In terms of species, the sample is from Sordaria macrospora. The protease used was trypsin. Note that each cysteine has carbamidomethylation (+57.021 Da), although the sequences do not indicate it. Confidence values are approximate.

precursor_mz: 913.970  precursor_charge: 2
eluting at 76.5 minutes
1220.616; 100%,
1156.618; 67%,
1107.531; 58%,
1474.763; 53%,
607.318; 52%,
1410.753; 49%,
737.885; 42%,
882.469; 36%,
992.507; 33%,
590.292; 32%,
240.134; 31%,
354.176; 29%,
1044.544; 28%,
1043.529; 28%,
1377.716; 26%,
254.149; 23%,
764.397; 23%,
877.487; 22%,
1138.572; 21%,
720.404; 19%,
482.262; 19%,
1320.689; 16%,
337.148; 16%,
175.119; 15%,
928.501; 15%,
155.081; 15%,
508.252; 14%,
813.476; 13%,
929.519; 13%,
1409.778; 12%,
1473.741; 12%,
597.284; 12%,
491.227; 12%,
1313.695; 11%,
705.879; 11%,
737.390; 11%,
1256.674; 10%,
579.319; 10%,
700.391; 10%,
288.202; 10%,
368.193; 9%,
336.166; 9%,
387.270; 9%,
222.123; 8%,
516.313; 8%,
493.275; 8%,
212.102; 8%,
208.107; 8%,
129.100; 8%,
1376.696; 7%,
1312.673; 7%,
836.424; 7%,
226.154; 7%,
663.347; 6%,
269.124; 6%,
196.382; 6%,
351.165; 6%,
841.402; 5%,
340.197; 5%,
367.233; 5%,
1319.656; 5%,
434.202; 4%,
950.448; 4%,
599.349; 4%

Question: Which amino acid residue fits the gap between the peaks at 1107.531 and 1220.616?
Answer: The match is leucine or isoleucine (L/I): gap 113.085, residue mass 113.084.

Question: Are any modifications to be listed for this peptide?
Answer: Yes. Mods: cyclisation to pyroglutamate on the N-terminus and oxidation on M12.

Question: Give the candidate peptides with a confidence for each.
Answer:
1. [Gln->pyro-Glu]-QKNPGVLDDLTM[Oxidation]EVLR, probability 0.99

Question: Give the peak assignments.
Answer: 155.08 (int PG); 175.12 (y1); 212.10 (int NP); 222.12 (b2-H2O); 240.13 (b2); 254.15 (int PGV); 269.12 (int NPG); 288.20 (y2); 336.17 (b3-H2O); 337.15 (b3-NH3); 340.20 (int KNP); 354.18 (b3); 367.23 (int PGVL); 368.19 (int NPGV); 387.27 (y3); 434.20 (b4-NH3); 482.26 (int PGVLD); 491.23 (b5-NH3); 508.25 (b5); 516.31 (y4); 579.32 (a6); 590.29 (b6-NH3); 597.28 (int PGVLDD); 599.35 (y5-CH4SO); 607.32 (b6); 663.35 (y5); 720.40 (b7); 764.40 (y6); 813.48 (y7-CH4SO); 877.49 (y7); 950.45 (b9); 992.51 (y8); 1043.53 (y9-CH4SO); 1107.53 (y9); 1156.62 (y10-CH4SO); 1220.62 (y10); 1376.70 (y12)